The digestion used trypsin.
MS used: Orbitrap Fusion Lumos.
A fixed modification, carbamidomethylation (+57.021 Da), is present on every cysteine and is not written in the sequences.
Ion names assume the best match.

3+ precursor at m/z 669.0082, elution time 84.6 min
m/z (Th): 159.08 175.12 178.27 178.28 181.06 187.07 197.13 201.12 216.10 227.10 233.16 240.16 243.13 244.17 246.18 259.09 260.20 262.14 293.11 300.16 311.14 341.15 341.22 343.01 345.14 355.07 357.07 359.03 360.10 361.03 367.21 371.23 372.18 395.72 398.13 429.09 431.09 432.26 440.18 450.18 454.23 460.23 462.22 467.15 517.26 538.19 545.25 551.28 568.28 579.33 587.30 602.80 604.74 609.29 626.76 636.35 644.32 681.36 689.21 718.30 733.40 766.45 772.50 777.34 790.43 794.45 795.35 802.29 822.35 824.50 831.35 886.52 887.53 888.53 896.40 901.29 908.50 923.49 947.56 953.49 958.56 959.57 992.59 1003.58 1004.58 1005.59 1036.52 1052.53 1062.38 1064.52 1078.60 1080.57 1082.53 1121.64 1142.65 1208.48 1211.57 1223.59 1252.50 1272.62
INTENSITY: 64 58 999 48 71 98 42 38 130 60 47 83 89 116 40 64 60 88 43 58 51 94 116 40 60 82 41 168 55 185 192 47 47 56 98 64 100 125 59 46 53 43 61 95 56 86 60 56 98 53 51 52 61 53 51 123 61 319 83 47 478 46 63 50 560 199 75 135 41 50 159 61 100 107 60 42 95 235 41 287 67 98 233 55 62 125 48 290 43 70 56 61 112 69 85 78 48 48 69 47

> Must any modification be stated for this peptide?
None to report.

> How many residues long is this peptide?
Number of residues: 16.

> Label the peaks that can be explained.
246.18 -> y_2+, 367.21 -> y_6++, 372.18 -> int. LEE, 395.72 -> y_7++, 432.26 -> y_3+, 440.18 -> int. EYF, 568.28 -> b_4+, 579.33 -> y_4+, 587.30 -> int. PGFWV, 636.35 -> y_5+, 681.36 -> b_5+, 733.40 -> y_6+, 766.45 -> a_6+, 790.43 -> y_7+, 794.45 -> b_6+, 923.49 -> b_7+, 953.49 -> y_8+, 1052.53 -> b_8+, 1064.52 -> y_9-H2O+, 1082.53 -> y_9+, 1211.57 -> y_10+, 1272.62 -> b_10+

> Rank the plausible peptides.
KEYFLLEEYGPGFWVK
Est. probability: 99%
Other contenders: none found

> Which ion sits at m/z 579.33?
The ion y_4+ gives the peak at m/z 579.33; it corresponds to the last 4 residues (FWVK), charge 1+.